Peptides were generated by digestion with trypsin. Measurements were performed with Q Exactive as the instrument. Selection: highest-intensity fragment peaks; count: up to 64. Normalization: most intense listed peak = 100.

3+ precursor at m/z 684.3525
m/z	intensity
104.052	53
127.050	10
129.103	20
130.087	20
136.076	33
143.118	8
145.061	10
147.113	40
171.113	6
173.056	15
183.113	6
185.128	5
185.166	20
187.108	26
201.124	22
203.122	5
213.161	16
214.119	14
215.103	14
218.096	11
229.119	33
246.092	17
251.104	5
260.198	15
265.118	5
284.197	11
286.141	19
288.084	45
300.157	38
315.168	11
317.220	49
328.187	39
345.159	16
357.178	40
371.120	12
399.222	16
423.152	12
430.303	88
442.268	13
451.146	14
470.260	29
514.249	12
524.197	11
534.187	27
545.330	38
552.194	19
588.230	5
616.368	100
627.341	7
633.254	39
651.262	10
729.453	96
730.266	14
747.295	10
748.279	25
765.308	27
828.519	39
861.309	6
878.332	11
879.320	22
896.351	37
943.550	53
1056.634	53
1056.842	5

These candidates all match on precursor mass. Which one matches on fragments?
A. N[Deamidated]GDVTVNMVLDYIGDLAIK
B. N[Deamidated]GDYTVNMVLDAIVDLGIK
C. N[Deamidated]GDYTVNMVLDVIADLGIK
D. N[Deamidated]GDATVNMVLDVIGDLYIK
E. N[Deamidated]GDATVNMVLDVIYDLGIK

Answer C: N[Deamidated]GDYTVNMVLDVIADLGIK. The b and y ions that match come to 6 for A, 15 for B, 17 for C, 4 for D and 7 for E.

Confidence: 98%
Peak assignments: 104.052 (M immonium), 129.103 (y1-H2O), 130.087 (y1-NH3), 136.076 (Y immonium), 143.118 (int. LG-CO), 145.061 (a2), 147.113 (y1), 171.113 (int. LG), 173.056 (b2), 183.113 (int. TV-H2O), 185.128 (int. IA), 185.166 (int. VL-CO), 187.108 (int. DV-CO), 201.124 (int. TV), 213.161 (int. VL), 214.119 (int. VN), 215.103 (int. DV), 218.096 (int. NM-CO), 229.119 (int. LD), 246.092 (int. NM), 260.198 (y2), 265.118 (int. YT), 284.197 (int. VIA), 286.141 (int. DLG), 288.084 (b3), 300.157 (int. IAD), 315.168 (int. TVN), 317.220 (y3), 328.187 (int. VLD), 345.159 (int. VNM), 357.178 (int. ADLG), 399.222 (int. DVIA), 423.152 (a4), 430.303 (y4), 451.146 (b4), 524.197 (a5), 534.187 (b5-H2O), 545.330 (y5), 552.194 (b5), 616.368 (y6), 633.254 (b6-H2O), 651.262 (b6), 729.453 (y7), 747.295 (b7-H2O), 748.279 (b7-NH3), 765.308 (b7), 828.519 (y8), 878.332 (b8-H2O), 879.320 (b8-NH3), 896.351 (b8), 943.550 (y9), 1056.634 (y10)